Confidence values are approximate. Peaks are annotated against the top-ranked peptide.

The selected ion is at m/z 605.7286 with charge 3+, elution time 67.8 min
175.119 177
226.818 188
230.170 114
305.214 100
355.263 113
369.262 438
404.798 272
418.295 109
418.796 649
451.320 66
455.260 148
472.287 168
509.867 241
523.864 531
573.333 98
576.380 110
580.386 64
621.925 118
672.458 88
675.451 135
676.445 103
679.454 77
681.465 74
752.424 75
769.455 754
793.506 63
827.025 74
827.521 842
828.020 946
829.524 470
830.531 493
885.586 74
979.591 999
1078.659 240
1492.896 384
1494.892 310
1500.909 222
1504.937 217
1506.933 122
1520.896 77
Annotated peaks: 175.119: y(1) +R, 472.287: y(4) +PSL, 573.333: y(5) +T, 769.455: y(7) +PV, 979.591: y(9) +PL, 1078.659: y(10) +V, 369.262: b(1)++ +(tmtpro)-K(tmtpro), 418.796: b(2)++ +V, 523.864: b(4)++ +PL, 621.925: b(6)++ +PV, 455.260: y(4)-NH3, 752.424: y(7)-NH3, 305.214: tag ion
Leading candidate: (tmtpro)-K(tmtpro)VPLPVTPSLR
Probability correct: 0.99
Formula: C72[13C]14H149N17[15N]4O20; Calculated mass: 1814.1639 Da; Share of listed intensity explained: 43%; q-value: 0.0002; Stretches of unproven order: P3-L4, P5-V6, P8-L10

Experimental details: Digestion was done with trypsin. Which instrument? Orbitrap Fusion Lumos.